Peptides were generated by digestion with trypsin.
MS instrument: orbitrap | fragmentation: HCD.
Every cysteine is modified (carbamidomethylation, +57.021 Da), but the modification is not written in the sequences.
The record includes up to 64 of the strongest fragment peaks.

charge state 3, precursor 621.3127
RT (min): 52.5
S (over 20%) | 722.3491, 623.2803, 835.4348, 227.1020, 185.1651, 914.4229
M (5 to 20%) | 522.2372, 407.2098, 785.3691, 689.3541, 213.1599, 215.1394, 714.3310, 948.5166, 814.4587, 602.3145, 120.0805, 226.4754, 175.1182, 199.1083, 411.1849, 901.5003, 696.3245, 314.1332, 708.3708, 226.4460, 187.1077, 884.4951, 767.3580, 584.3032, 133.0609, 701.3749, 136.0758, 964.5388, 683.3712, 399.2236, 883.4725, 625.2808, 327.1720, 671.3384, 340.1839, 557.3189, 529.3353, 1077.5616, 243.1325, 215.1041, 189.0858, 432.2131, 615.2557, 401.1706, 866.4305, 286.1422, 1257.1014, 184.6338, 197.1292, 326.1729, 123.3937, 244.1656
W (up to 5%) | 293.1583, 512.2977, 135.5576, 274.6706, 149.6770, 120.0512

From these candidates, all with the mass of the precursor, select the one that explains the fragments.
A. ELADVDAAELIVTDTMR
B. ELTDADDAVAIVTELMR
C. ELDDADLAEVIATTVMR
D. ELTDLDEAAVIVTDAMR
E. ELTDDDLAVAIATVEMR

A, ELADVDAAELIVTDTMR. The b and y ion matches total 12 for A, 2 for B, 2 for C, 2 for D and 2 for E.

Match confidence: 99%
Annotation: 175.1182 is y1; 407.2098 is y3; 522.2372 is y4; 623.2803 is y5; 722.3491 is y6; 835.4348 is y7; 948.5166 is y8; 1077.5616 is y9; 243.1325 is b2; 714.3310 is b7; 785.3691 is b8; 914.4229 is b9; 708.3708 is y13-H2O++; 411.1849 is b4-H2O; 625.2808 is b6-H2O; 696.3245 is b7-H2O; 767.3580 is b8-H2O; 215.1394 is a2; 185.1651 is IV-CO internal; 187.1077 is DV-CO internal; 213.1599 is IV internal; 215.1041 is DV internal; 286.1422 is ADV internal; 399.2236 is LADV internal